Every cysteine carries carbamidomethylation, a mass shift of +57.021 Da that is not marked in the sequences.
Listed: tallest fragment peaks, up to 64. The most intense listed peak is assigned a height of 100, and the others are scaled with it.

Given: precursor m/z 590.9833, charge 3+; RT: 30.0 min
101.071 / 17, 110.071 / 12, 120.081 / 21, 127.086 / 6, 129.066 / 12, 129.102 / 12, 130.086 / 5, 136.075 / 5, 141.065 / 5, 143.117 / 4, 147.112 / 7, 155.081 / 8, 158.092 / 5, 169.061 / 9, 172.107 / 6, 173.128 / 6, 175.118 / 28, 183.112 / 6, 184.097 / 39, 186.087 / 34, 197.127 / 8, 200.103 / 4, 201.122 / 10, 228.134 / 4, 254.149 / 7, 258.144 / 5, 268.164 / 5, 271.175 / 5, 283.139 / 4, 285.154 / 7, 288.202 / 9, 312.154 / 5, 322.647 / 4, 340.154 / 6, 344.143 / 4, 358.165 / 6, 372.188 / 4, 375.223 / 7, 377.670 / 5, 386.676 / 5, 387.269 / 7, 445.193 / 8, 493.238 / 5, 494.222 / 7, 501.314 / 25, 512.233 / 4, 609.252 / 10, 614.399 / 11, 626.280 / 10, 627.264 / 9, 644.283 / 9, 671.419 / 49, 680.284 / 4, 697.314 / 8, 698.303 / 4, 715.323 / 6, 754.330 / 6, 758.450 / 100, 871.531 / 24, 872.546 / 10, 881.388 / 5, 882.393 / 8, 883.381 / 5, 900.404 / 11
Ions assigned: a1 at 101.071; AG internal at 129.066; y1-NH3 at 158.092; a2 at 172.107; IS-CO internal at 173.128; y1 at 175.118; IS-H2O internal at 183.112; GQ internal at 186.087; b2 at 200.103; IS internal at 201.122; LN internal at 228.134; ISG internal at 258.144; y2-NH3 at 271.175; b3-H2O at 283.139; GLN internal at 285.154; y2 at 288.202; b5++ at 322.647; K(succ)D internal at 344.143; b6++ at 358.165; SGLN internal at 372.188; b7-H2O++ at 377.670; b7++ at 386.676; y3 at 387.269; TK(succ)D internal at 445.193; y4 at 501.314; b4-NH3 at 512.233; y5 at 614.399; b5-H2O at 626.280; b5-NH3 at 627.264; b5 at 644.283; y6 at 671.419; b6-H2O at 697.314; b6-NH3 at 698.303; b6 at 715.323; b7-H2O at 754.330; y7 at 758.450; y8 at 871.531; b8-H2O at 882.393; b8-NH3 at 883.381; b8 at 900.404
Candidate: QATK(succ)DAGQISGLNVLR
Estimated confidence: very high
Modified residues: succinylation on K4
Molecular formula: C74H127N23O27
Matched intensity: 70%
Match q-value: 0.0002
Source protein: Stress-70 protein, mitochondrial (Hspa9, P38647)
Species: Mus musculus
Measured neutral mass: 1769.928 Da

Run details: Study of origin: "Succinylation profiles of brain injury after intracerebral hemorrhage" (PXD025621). Organism: Mus musculus. The study asks how lysine succinylation of brain proteins changes after intracerebral hemorrhage in mice. Hemorrhage was induced by collagenase injection into the left striatum, with saline-injected sham controls. Brain tissue was taken 3 days later for label-free quantitative succinylproteomics, with three biological replicates per group. The sample: strain: C57BL/6; material: brain tissue; treatment: sham (saline injection); time: 3 days after surgery; extract: succinyllysine-enriched peptides. The proteins had been digested by trypsin. The fragmentation method was HCD, and the measurements were made on Q Exactive HF.